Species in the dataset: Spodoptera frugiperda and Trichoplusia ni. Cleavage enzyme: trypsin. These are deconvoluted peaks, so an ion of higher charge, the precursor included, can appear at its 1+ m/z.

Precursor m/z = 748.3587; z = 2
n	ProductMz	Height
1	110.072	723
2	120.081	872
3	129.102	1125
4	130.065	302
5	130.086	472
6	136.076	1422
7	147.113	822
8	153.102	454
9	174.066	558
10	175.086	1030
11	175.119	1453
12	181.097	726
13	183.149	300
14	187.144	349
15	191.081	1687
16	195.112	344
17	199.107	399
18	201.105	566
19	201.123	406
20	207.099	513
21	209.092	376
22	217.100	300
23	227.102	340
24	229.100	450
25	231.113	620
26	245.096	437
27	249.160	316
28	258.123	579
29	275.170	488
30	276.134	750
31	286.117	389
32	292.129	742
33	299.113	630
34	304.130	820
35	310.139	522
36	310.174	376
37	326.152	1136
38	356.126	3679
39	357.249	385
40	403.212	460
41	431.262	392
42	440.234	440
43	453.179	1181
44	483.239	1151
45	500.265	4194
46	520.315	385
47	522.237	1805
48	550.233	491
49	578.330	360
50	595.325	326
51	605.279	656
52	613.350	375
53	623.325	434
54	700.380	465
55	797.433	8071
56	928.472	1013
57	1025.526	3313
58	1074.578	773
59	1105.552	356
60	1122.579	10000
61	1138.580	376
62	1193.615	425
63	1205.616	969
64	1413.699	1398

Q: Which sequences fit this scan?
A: EPM[Oxidation]PPMPSLPPMR (very strong)

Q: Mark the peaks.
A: 1122.579 -> y10 | 797.433 -> y7 | 500.265 -> y4 | 356.126 -> b3-18 | 1025.526 -> y9 | 175.119 -> y1 | 453.179 -> b4-18 | 483.239 -> y4-17 | 326.152 -> internal PPM | 928.472 -> y8 | 1205.616 -> y11-64 | 201.105 -> internal PM-28 | 310.139 -> b3-64 | 550.233 -> b5-18 | 700.380 -> y6 | 403.212 -> y3 | 229.100 -> internal PM | 245.096 -> internal PM[Oxidation] | 623.325 -> internal PPMPSL | 201.123 -> internal SL | 199.107 -> a2 | 209.092 -> b2-18 | 613.350 -> y5 | 1105.552 -> y10-17 | 195.112 -> internal PP | 227.102 -> b2 | 217.100 -> internal PM[Oxidation]-28

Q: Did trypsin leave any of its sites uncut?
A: It has none.